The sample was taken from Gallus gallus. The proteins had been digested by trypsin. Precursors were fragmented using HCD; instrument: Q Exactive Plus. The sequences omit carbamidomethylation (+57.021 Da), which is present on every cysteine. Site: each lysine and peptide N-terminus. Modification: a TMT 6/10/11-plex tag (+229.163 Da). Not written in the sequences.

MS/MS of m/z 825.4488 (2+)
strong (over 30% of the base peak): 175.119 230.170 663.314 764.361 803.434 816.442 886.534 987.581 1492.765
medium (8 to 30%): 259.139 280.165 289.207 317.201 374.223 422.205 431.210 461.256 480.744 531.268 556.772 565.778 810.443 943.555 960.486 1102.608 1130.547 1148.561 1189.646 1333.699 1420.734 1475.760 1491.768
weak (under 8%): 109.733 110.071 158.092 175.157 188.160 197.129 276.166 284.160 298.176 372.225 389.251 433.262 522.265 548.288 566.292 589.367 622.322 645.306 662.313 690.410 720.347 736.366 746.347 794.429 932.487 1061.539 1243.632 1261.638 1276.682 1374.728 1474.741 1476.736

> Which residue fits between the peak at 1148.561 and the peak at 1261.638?
That is a gap of 113.077, so it matches leucine or isoleucine (L/I) (residue mass 113.084).

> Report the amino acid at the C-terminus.
R, arginine.

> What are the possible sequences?
SGSSDTPVTSLLTR
Estimated confidence: high, 99%

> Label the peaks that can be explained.
175.119 y1
276.166 y2
389.251 y3
589.367 y5
690.410 y6
886.534 y8
987.581 y9
1102.608 y10
1189.646 y11
1276.682 y12
1333.699 y13
317.201 b1
374.223 b2
461.256 b3
548.288 b4
663.314 b5
764.361 b6
960.486 b8
1061.539 b9
1148.561 b10
1261.638 b11
1374.728 b12
158.092 y1-NH3
259.139 y2-NH3
372.225 y3-NH3
645.306 b5-H2O
746.347 b6-H2O
1130.547 b10-H2O
1243.632 b11-H2O
289.207 a1
433.262 a3
736.366 a6
932.487 a8
816.442 prec-H2O++
197.129 internal-PV
280.165 internal-TPV-H2O
298.176 internal-TPV
230.170 whole tag

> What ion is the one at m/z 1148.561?
m/z 1148.561 = b10; the first 10 residues (SGSSDTPVTS), charge 1+.

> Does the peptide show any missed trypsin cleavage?
Missed sites: 0.